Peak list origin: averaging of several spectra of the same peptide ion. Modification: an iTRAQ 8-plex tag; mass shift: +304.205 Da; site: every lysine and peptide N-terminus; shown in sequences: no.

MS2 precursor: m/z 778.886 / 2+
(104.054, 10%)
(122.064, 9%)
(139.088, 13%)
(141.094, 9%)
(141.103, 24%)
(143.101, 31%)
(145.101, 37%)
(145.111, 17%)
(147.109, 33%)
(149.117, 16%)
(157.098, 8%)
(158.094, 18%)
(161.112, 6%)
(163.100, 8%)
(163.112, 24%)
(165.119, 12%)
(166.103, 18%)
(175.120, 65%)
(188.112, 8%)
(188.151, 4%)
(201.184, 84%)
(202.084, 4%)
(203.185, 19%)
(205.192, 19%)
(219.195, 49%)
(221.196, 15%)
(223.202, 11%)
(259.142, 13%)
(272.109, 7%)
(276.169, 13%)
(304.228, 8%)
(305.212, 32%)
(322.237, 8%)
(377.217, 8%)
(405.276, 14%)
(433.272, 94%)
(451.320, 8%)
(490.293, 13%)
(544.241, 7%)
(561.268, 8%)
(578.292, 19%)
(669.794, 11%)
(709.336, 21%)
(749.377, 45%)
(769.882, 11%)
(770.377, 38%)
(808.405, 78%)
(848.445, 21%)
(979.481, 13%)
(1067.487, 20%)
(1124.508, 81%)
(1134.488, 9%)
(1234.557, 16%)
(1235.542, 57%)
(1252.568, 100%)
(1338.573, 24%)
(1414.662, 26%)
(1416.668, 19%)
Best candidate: QGGSDVMSNTTR
How sure: 99%
Modified residues: only the fixed ones | Elemental formula: C54[13C]7H105N20[15N]O24S | Monoisotopic mass: 1555.7567 Da | Backbone bonds with an ion: 8 of 11 | Source protein: Putative acyl-CoA dehydrogenase AidB (aidB, P33224) | Stretches of unproven order: G3-D5, S8-N9
Ions assigned:
b1: 433.272
y11: 1124.508
y7: 808.405
y1: 175.120
b5: 749.377
p-17^2: 770.377
cleaved tag: 305.212
y6: 709.336
b6: 848.445
y10: 1067.487
y5: 578.292
y1-17: 158.094
a1: 405.276
y2: 276.169
y2-17: 259.142
b7: 979.481
b2: 490.293
p-18^2: 769.882
M immonium: 104.054
y3: 377.217
y5-17: 561.268
int. SN: 202.084

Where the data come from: The sample is from Escherichia coli. Ion dissociation was performed by HCD.